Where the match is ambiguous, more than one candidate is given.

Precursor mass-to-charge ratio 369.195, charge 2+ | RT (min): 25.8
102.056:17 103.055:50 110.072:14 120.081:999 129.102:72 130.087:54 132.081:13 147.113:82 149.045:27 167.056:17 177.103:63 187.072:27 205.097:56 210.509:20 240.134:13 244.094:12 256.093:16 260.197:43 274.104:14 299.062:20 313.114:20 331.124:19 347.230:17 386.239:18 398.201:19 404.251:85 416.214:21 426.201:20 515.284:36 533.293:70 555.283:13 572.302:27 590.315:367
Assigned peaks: 147.113: y1 +K, 260.197: y2 +L, 347.230: y3 +S, 404.251: y4 +G, 533.293: y5 +E, 590.315: y6 +G, 205.097: b2 +FG, 129.102: y1-H2O, 130.087: y1-NH3, 386.239: y4-H2O, 515.284: y5-H2O, 572.302: y6-H2O, 177.103: a2, 187.072: internal-GE, 244.094: internal-GEG, 256.093: internal-EGS-H2O, 274.104: internal-EGS, 331.124: internal-GEGS, 102.056: E immonium, 120.081: F immonium
Best candidate: FGEGSLK
Certainty: firm, 99%
Modified residues: none; Molecular formula: C33H52N8O11; Calculated mass: 736.3756 Da; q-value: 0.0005; Stretches of unproven order: none

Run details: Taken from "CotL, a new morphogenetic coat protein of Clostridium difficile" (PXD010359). Source species: Clostridioides difficile 630. The sample: strain: 630; material: spores; extract: total spore proteins, urea 8 M. Digestion protease: trypsin. Spectra from Q Exactive HF, fragmentation method HCD.